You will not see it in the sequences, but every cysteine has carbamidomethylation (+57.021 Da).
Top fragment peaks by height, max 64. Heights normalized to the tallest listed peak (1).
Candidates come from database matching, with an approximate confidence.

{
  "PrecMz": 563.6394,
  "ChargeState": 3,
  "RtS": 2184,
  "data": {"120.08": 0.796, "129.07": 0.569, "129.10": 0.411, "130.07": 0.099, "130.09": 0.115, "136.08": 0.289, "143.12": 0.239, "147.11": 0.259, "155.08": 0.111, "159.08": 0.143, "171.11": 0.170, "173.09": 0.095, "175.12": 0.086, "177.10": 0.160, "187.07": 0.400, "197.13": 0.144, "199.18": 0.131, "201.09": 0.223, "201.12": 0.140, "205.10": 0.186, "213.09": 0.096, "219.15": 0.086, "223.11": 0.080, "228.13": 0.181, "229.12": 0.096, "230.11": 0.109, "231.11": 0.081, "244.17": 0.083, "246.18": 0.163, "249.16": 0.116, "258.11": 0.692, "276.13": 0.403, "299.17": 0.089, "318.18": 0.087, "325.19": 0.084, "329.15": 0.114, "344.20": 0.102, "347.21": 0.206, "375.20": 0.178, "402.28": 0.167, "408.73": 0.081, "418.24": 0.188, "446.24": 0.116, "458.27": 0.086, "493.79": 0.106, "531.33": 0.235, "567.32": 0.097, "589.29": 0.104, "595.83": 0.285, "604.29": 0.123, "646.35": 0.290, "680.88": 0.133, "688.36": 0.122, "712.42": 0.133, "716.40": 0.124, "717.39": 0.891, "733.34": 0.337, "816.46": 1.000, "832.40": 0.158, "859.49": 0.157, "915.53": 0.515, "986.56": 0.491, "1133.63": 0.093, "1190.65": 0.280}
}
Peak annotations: imm. F at 120.08 | b2 at 129.07 | y1-H2O at 129.10 | y1-NH3 at 130.09 | internal-GL-CO at 143.12 | y1 at 147.11 | internal-GE-CO at 159.08 | internal-GL at 171.11 | internal-EA-CO at 173.09 | internal-GF-CO at 177.10 | internal-GE at 187.07 | internal-EA at 201.09 | internal-EV-CO at 201.12 | internal-GF at 205.10 | internal-GLG at 228.13 | internal-EV at 229.12 | a3 at 230.11 | b3 at 258.11 | internal-GFA at 276.13 | internal-AGLG at 299.17 | internal-LGF at 318.18 | b4 at 329.15 | internal-GLGF at 375.20 | y3 at 402.28 | y7++ at 408.73 | y8++ at 458.27 | y9++ at 493.79 | y4 at 531.33 | y10++ at 567.32 | y11++ at 595.83 | y5 at 646.35 | y13++ at 680.88 | y14++ at 716.40 | y6 at 717.39 | y7 at 816.46 | y8 at 915.53 | y9 at 986.56 | y10 at 1133.63 | y11 at 1190.65
Putative peptide: AGEAGLGFAVVADEVRK
Certainty: 0.99
Mods: none; Molecular formula: C74H121N21O24; Precursor error: +4.2 ppm; Share of listed intensity explained: 76%; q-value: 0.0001; Taxon: Thermoclostridium stercorarium; Order not shown by the fragments: A1-G2, G5-L6, V15-R16
Probably mixed in: IKEVLEFVEENDVK, charge 3, m/z 564.30; its peaks: y2 at 246.18 | y5 at 604.29 | b6 at 712.42 | y6 at 733.34 | y7 at 832.40 | b7 at 859.49

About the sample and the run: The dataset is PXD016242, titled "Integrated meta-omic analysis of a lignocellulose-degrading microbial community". A cellulose-degrading, methane-producing microbial consortium (SEM1b) enriched from a biogas reactor was grown on spruce cellulose and sampled over its life cycle at eight time points in triplicate flasks. Metaproteomics, with metatranscriptomics and metabolomics, was used to estimate absolute protein and RNA levels and protein-to-RNA ratios per population over time. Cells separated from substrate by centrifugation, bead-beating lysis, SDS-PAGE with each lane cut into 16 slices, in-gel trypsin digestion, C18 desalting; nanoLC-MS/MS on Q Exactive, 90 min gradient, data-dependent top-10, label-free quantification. Recorded for this sample: organism: SEM1b microbial consortium (Ruminiclostridium thermocellum, Coprothermobacter proteolyticus, Methanothermobacter thermautotrophicus and others); material: cells from culture; medium: spruce cellulose medium; time: 23 h. The enzyme used for digestion was trypsin. For these measurements the instrument was Q Exactive and fragmentation was done by HCD.